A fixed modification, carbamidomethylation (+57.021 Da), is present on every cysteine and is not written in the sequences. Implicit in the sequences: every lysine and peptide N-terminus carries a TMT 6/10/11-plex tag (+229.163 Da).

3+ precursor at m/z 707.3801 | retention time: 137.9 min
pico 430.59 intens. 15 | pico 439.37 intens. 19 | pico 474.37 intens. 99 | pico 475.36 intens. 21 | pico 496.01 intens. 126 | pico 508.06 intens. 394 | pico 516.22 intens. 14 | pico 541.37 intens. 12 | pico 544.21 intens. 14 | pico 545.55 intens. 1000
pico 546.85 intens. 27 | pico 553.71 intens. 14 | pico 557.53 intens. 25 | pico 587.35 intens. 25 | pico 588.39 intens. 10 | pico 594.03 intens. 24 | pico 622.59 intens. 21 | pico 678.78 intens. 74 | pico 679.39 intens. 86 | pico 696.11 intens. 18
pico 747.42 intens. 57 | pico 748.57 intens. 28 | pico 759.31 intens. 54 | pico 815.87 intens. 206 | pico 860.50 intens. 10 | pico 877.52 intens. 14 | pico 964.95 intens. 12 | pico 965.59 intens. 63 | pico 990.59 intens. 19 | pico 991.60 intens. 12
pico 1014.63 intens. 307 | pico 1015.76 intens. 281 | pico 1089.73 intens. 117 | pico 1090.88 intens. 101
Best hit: GRTFWPGGDGTTAR[Deamidated]LAAR
Chance of being right: 35%
Precursor neutral mass: 2119.118 Da
Interpreted peaks:
pico 430.59 intens. 15 = none | pico 439.37 intens. 19 = none | pico 474.37 intens. 99 = none | pico 475.36 intens. 21 = none | pico 496.01 intens. 126 = none | pico 508.06 intens. 394 = y(10)-18^2+ | pico 516.22 intens. 14 = none | pico 541.37 intens. 12 = none | pico 544.21 intens. 14 = none | pico 545.55 intens. 1000 = y(11)^2+
pico 546.85 intens. 27 = none | pico 553.71 intens. 14 = none | pico 557.53 intens. 25 = none | pico 587.35 intens. 25 = y(5) | pico 588.39 intens. 10 = y(5) iso1 | pico 594.03 intens. 24 = none | pico 622.59 intens. 21 = none | pico 678.78 intens. 74 = none | pico 679.39 intens. 86 = none | pico 696.11 intens. 18 = none
pico 747.42 intens. 57 = none | pico 748.57 intens. 28 = none | pico 759.31 intens. 54 = none | pico 815.87 intens. 206 = none | pico 860.50 intens. 10 = none | pico 877.52 intens. 14 = none | pico 964.95 intens. 12 = none | pico 965.59 intens. 63 = none | pico 990.59 intens. 19 = none | pico 991.60 intens. 12 = none
pico 1014.63 intens. 307 = b(7)-17 | pico 1015.76 intens. 281 = none | pico 1089.73 intens. 117 = y(11) | pico 1090.88 intens. 101 = y(11) iso1

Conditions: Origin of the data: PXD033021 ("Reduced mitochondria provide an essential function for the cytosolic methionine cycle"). The sample material stems from Paratrimastix pyriformis. Sample conditions: material: cells; tmt channels: differential centrifugation subcellular fractions (LOPIT). Proteolysis: trypsin. Instrument used: Orbitrap Fusion. Fragmentation used: CID. Low-resolution MS/MS; allow 0.5 m/z on fragment masses.